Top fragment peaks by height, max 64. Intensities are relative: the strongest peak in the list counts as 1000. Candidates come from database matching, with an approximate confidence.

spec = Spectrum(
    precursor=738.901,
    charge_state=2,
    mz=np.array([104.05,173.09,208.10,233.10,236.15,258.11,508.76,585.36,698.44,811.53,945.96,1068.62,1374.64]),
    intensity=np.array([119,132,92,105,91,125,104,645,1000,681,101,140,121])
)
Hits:
  [TMT6plex]-VQQLLQEMTAS, 90%
Modifications: a TMT 6/10/11-plex tag on the N-terminus
Elemental formula: C60[13C]4H110N15[15N]O21S
Calculated monoisotopic mass: 1475.7857 Da
Precursor neutral mass: 1475.787 Da
Assigned peaks:
585.36 → b3
698.44 → b4
811.53 → b5
1068.62 → b7
173.09 → internal-TA
233.10 → internal-MT
258.11 → internal-QE
104.05 → M immonium

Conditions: Derived from Homo sapiens. Peptides were produced with trypsin as the protease.